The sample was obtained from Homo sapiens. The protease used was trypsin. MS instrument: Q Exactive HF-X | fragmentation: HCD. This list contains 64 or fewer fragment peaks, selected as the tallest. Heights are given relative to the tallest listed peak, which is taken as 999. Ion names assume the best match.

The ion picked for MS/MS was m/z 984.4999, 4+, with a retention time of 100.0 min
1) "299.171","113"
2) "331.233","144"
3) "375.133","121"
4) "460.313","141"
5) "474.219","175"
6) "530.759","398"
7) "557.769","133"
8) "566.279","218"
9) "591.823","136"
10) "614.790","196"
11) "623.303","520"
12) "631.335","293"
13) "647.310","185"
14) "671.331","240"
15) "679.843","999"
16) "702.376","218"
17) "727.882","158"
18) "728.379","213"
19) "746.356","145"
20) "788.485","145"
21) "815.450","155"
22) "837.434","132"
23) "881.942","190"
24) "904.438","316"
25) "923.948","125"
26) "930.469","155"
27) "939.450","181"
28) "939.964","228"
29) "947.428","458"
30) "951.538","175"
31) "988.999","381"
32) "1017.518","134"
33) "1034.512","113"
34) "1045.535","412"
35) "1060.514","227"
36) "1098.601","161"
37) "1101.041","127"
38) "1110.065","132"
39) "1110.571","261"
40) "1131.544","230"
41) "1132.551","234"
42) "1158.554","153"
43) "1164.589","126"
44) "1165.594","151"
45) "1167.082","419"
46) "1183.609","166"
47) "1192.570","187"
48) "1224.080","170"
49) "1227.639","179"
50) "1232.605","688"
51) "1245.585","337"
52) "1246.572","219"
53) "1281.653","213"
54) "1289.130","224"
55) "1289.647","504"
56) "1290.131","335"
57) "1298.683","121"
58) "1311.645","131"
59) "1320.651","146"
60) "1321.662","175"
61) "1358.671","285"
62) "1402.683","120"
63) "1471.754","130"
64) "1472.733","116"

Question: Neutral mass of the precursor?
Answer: Evaluating 4 × (m/z − 1.00728) gives 3933.970 Da.

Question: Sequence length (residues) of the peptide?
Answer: 36 amino acid residues.

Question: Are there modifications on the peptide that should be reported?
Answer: Negative.

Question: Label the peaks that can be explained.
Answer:
- y3 +LAK, 331.233
- y7, 702.376
- y8 +I, 815.450
- y10 +DD, 1045.535
- y11 +F, 1192.570
- y17++, 881.942
- y18++ +D, 939.450
- y19++ +V, 988.999
- y21++ +EI, 1110.065
- y22++ +N, 1167.082
- y23++ +M, 1232.605
- y24++ +I, 1289.130
- y26++ +NL, 1402.683
- b5, 631.335
- b6 +D, 746.356
- b8 +SN, 947.428
- b8++, 474.219
- b9 +L, 1060.514
- b9++, 530.759
- b10 +A, 1131.544
- b10++, 566.279
- b11 +N, 1245.585
- b11++, 623.303
- b12 +L, 1358.671
- b12++, 679.843
- b13 +I, 1471.754
- y18-H2O++, 930.469
- y21-H2O++, 1101.041
- y22-NH3++, 1158.554
- y23-NH3++, 1224.080
- b10-NH3++, 557.769
- b11-NH3++, 614.790
- b12-NH3++, 671.331
- b13-NH3++, 727.882
- internal NLA, 299.171
- internal MNE, 375.133
- b13-NH3++ 13C, 728.379
- y21++ 13C, 1110.571
- b10 13C, 1132.551

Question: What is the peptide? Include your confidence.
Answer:
  NFRNVDSNLANLIMNEIVDNGTAVKFDDIAGQDLAK (confidence 99%)

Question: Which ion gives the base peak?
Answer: m/z 679.843 is labelled b12++, which refers to the first 12 residues (NFRNVDSNLANL), charge 2+.

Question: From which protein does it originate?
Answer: Spastin (SPAST, Q9UBP0), residues 316 to 351.

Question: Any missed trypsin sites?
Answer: 2 in total, after R3 and K25.